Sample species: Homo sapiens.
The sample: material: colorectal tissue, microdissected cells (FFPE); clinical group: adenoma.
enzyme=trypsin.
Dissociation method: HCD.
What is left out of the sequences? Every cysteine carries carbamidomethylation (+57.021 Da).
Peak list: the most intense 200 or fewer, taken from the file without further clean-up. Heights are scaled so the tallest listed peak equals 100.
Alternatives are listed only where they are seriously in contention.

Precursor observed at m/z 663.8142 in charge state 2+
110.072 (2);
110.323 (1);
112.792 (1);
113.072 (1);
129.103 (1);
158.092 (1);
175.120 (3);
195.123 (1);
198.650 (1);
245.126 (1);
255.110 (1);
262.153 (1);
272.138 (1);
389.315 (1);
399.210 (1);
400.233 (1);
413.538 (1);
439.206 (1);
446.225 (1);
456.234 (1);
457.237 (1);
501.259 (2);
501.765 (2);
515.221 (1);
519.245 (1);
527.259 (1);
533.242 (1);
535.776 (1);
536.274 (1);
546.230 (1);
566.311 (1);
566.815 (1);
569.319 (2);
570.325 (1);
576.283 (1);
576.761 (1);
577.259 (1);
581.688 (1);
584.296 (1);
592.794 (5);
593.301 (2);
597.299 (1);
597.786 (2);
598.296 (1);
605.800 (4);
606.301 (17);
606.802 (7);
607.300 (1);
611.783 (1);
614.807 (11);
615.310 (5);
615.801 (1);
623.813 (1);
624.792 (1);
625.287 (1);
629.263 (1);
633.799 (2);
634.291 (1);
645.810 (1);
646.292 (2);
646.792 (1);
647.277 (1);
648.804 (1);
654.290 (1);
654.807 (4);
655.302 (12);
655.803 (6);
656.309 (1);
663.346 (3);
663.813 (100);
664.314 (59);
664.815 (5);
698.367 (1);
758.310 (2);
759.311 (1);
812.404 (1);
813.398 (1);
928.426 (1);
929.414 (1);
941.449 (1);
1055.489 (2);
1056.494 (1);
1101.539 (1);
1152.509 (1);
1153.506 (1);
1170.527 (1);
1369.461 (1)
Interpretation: DRNENEIGHSR
Estimated confidence: high
Mods: none
Precursor mass error: +5.0 ppm
Bond coverage: 10 of 10
Protein match: Sideroflexin-2 (SFXN2, Q96NB2)
Residues: 208-218
Protein's organism: Homo sapiens
Precursor neutral mass: 1325.614 Da
Explained peaks:
m/z 663.813: parent^2
m/z 664.314: parent^2 isotope
m/z 606.301: y10^2
m/z 655.302: parent-NH3^2
m/z 606.802: y10^2 isotope
m/z 655.803: parent-NH3^2 isotope
m/z 664.815: parent^2 2nd isotope
m/z 654.807: parent-H2O^2
m/z 175.120: y1
m/z 569.319: y5
m/z 597.786: y10-NH3^2
m/z 758.310: b6
m/z 1055.489: y9
m/z 110.072: immonium H
m/z 812.404: y7
m/z 272.138: b2
m/z 255.110: b2-NH3
m/z 928.426: b8
m/z 399.210: y3
m/z 533.242: b9^2
m/z 519.245: y9-H2O^2
m/z 515.221: b4
m/z 1152.509: b10
m/z 607.300: y10^2 2nd isotope
m/z 456.234: y4
m/z 576.761: b10^2
m/z 1056.494: y9 isotope
m/z 570.325: y5 isotope
m/z 1153.506: b10 isotope
m/z 577.259: b10^2 isotope
m/z 698.367: y6
m/z 759.311: b6 isotope
m/z 262.153: y2
m/z 597.299: y10-H2O^2
m/z 439.206: y4-NH3
m/z 629.263: b5
m/z 656.309: parent-NH3^2 2nd isotope
m/z 941.449: y8
m/z 158.092: y1-NH3
m/z 245.126: y2-NH3
m/z 457.237: y4 isotope